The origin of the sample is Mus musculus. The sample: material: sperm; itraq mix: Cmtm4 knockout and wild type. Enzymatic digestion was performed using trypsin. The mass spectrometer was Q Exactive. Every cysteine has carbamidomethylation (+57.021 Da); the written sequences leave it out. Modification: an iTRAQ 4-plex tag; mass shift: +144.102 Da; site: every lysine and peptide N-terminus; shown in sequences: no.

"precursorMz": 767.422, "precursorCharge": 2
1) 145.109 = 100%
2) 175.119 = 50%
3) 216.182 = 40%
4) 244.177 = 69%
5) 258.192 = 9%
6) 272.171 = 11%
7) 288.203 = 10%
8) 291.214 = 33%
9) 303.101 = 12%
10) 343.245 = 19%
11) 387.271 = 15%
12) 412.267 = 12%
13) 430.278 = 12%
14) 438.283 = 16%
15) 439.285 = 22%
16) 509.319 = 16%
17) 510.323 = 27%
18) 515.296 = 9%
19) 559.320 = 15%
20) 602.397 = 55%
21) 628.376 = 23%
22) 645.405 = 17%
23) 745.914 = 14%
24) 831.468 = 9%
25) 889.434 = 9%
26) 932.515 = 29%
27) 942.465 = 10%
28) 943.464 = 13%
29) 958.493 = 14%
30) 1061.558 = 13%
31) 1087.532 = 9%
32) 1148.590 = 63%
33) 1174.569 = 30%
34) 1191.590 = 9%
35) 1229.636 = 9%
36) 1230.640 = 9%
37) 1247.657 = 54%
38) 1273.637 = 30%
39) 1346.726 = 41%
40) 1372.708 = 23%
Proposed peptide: VVSETNDTR(cit)VLR
Certainty: 30%
Alternative assignments: nothing close
Peak labels:
- 175.119: y1+
- 288.203: y2+
- 387.271: y3+
- 645.405: y5+
- 1191.590: y10+
- 244.177: b1+
- 343.245: b2+
- 430.278: b3+
- 559.320: b4+
- 889.434: b7+
- 628.376: y5-NH3+
- 958.493: y8-NH3+
- 1087.532: y9-NH3+
- 1174.569: y10-NH3+
- 1273.637: y11-NH3+
- 412.267: b3-H2O+
- 216.182: a1+
- 145.109: whole tag